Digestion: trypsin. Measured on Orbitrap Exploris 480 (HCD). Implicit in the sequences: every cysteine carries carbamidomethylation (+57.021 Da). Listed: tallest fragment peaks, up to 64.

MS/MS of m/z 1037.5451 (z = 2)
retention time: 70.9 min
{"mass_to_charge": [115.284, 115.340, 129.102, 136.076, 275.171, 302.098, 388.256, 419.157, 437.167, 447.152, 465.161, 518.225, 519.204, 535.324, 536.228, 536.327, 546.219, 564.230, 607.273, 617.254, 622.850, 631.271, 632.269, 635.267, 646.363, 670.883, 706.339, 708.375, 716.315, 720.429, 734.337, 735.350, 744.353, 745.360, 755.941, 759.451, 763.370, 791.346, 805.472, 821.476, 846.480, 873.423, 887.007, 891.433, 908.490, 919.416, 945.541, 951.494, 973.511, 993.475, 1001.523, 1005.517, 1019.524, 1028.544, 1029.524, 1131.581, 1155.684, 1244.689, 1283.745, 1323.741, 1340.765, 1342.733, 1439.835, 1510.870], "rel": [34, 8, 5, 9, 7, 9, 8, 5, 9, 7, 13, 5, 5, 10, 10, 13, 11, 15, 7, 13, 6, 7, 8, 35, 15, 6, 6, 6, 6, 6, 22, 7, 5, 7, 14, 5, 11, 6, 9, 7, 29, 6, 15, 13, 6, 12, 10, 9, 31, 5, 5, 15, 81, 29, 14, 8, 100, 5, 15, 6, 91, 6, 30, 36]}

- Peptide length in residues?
  Length: 19 residues.

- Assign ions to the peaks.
  129.102 y1-H2O, 136.076 immonium Y, 302.098 b3, 437.167 a4, 447.152 b4-H2O, 465.161 b4, 546.219 b5-H2O, 564.230 b5, 607.273 a6, 617.254 b6-H2O, 635.267 b6, 646.363 y5, 670.883 y12(2+), 706.339 a7, 734.337 b7, 755.941 y14(2+), 759.451 y6, 805.472 y15(2+), 846.480 y7, 887.007 y16(2+), 919.416 b9, 945.541 y8, 1028.544 precursor-H2O(2+), 1155.684 y10, 1283.745 y11, 1323.741 y12-NH3, 1340.765 y12, 1439.835 y13, 1510.870 y14

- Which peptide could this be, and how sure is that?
  EGDYVAVGQPLVSITQNRK
Reliability: 99%